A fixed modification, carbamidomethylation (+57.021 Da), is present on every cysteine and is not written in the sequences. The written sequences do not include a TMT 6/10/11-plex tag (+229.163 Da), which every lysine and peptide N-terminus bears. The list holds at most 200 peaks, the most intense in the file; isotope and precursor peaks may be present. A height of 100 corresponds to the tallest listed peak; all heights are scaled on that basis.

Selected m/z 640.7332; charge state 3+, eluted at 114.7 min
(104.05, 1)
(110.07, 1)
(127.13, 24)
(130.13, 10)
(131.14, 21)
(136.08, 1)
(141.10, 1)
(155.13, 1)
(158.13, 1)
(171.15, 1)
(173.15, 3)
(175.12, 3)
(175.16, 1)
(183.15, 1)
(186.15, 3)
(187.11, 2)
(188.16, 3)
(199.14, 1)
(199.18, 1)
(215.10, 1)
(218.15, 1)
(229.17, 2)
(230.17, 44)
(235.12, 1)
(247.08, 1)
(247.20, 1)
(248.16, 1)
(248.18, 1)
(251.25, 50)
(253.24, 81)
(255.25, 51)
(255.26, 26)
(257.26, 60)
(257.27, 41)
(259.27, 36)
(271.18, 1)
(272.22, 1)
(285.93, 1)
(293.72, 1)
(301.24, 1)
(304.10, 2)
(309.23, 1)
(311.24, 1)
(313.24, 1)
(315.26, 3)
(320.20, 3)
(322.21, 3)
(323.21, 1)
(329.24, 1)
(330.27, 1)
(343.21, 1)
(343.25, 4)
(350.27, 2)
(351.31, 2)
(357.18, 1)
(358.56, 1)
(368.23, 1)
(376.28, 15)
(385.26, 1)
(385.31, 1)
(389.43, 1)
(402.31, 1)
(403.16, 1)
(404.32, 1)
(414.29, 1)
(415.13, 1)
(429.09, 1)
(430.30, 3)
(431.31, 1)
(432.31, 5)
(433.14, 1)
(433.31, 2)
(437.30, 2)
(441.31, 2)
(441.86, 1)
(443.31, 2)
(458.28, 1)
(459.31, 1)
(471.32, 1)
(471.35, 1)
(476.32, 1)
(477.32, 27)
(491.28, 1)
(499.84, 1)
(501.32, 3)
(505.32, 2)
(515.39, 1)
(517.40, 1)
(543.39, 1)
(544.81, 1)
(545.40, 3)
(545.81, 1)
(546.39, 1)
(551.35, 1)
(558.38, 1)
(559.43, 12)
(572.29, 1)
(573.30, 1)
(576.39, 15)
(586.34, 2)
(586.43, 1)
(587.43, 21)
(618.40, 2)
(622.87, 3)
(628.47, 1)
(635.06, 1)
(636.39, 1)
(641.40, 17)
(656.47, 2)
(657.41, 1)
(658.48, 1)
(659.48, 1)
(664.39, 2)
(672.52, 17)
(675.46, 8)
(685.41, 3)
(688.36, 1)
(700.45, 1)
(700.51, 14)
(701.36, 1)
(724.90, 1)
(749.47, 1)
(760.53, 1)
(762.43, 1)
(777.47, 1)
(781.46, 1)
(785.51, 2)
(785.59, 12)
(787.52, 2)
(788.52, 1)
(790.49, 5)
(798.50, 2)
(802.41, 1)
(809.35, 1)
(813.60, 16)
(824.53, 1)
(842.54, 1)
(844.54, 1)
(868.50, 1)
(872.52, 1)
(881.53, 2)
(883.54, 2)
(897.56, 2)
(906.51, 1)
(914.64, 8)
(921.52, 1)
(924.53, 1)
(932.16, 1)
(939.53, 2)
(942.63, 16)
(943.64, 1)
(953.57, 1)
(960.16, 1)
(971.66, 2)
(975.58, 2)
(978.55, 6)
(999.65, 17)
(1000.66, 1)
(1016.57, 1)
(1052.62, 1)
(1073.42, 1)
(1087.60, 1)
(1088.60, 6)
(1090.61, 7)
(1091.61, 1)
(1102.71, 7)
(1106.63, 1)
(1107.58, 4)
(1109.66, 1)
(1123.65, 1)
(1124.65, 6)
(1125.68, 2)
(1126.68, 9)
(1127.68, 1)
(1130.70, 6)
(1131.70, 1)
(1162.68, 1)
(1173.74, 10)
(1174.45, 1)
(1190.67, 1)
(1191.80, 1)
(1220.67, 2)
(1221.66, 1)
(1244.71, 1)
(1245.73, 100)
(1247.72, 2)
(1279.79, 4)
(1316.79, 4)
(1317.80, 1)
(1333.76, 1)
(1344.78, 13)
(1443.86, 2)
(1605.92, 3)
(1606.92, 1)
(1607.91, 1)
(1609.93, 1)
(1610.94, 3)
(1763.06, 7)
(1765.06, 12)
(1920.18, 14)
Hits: {"KILEGMDVVTK": 0.99}
Chemical formula: C78[13C]12H157N16[15N]3O23S
Monoisotopic mass: 1919.1734 Da
Precursor error: +2.3 ppm
Share of listed intensity explained: 42%
Organism: Cyprinodon variegatus
Order not fixed by the main ion series: none
Peaks accounted for: {"104.05": "immonium M", "127.13": "reporter ion", "130.13": "reporter ion", "131.14": "reporter ion", "230.17": "tag ion", "304.10": "internal GMD", "376.28": "y1", "403.16": "internal GMDV", "433.14": "internal EGMD", "459.31": "y2-H2O", "477.32": "y2", "558.38": "y3-H2O", "559.43": "a1", "576.39": "y3", "587.43": "b1", "664.39": "b8-NH3^2", "672.52": "a2", "675.46": "y4", "700.51": "b2", "790.49": "y5", "813.60": "b3", "914.64": "a4", "921.52": "y6", "942.63": "b4", "943.64": "b4 M+1", "971.66": "a5", "978.55": "y7", "999.65": "b5", "1000.66": "b5 M+1", "1102.71": "a6", "1107.58": "y8", "1130.70": "b6", "1131.70": "b6 M+1", "1220.67": "y9", "1245.73": "b7", "1333.76": "y10", "1344.78": "b8", "1443.86": "b9", "1920.18": "p"}

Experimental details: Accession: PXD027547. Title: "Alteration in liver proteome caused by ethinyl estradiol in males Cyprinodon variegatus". In terms of species, the sample is from Cyprinodon variegatus. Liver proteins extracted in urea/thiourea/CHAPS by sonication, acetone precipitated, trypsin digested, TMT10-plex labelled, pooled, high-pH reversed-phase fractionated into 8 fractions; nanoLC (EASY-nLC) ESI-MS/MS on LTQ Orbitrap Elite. Sample conditions: run type: fraction series; material: liver; sex: male; TMT mix: 5 ethinyl estradiol 100 ng/L pools and 5 solvent control (DMSO) pools; time: 7 days exposure. The proteins had been digested by trypsin. Spectra from LTQ Orbitrap Elite.